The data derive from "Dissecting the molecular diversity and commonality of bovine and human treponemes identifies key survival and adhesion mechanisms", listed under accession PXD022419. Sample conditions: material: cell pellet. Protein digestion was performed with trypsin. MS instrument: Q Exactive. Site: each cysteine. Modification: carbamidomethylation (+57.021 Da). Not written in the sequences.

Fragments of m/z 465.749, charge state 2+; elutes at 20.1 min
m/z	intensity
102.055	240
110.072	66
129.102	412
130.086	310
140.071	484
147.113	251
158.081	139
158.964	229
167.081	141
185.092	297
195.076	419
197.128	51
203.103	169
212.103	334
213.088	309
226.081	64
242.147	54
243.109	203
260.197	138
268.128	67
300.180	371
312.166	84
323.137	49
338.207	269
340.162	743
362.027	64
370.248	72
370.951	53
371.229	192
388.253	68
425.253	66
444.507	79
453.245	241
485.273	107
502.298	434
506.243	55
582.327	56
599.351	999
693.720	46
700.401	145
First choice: ETTPNQLK - 99%
Bond coverage: 6 of 7 | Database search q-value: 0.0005 | Precursor neutral mass: 929.483 Da | Residues the ladder does not order: E1-T2
Annotation: y1 at 147.113 | y2 at 260.197 | y3 at 388.253 | y4 at 502.298 | y5 at 599.351 | y5²⁺ at 300.180 | y6 at 700.401 | y1-H2O at 129.102 | y1-NH3 at 130.086 | y3-H2O at 370.248 | y3-NH3 at 371.229 | y4-NH3 at 485.273 | y5-NH3 at 582.327 | b2-H2O at 213.088 | a1 at 102.055 | a2 at 203.103 | int PN at 212.103 | int NQ at 243.109 | int PNQ at 340.162 | int PNQL at 453.245